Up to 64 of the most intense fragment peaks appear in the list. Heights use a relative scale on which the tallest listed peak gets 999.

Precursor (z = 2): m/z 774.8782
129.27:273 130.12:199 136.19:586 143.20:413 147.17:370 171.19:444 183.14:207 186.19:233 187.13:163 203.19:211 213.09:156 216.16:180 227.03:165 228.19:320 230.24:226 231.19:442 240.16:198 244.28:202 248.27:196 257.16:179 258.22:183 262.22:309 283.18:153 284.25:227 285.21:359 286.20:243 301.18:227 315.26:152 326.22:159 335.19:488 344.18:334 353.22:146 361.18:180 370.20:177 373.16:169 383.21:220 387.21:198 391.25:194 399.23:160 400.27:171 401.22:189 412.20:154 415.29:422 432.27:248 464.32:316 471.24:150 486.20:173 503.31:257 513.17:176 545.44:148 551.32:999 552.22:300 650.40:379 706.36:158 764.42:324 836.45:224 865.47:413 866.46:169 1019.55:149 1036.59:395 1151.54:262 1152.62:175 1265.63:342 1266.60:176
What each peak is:
m/z 147.17: y1
m/z 248.27: y2
m/z 335.19: y3
m/z 464.32: y4
m/z 551.32: y5
m/z 650.40: y6
m/z 764.42: y7
m/z 865.47: y8
m/z 1036.59: y10
m/z 1151.54: y11
m/z 1265.63: y12
m/z 171.19: b2
m/z 284.25: b3
m/z 513.17: b5
m/z 230.24: y2-18
m/z 231.19: y2-17
m/z 1019.55: y10-17
m/z 143.20: a2
m/z 370.20: a4
m/z 552.22: y5 isotope
m/z 866.46: y8 isotope
m/z 1152.62: y11 isotope
m/z 1266.60: y12 isotope
Proposed sequence: LGINDGNTNVSESTK [0.99]
Mods: none | Theoretical neutral mass: 1547.7427 Da | Mass error: -0.6 ppm | Share of listed intensity explained: 46% | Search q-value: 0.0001 | Protein: Uncharacterized protein LOC100576321 (LOC100576321, A0A7M7L1R0) | Protein's organism: Apis mellifera | Residues the ladder does not order: L1-G2, G6-N7

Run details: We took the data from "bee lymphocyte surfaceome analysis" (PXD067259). Organism(s): Apis mellifera. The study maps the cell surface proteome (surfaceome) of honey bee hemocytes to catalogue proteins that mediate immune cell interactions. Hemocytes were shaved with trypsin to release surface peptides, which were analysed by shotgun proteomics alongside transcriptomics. Digested with trypsin. How were the spectra acquired? On Orbitrap Exploris 240, using HCD. Fragment tolerance: 0.5 m/z.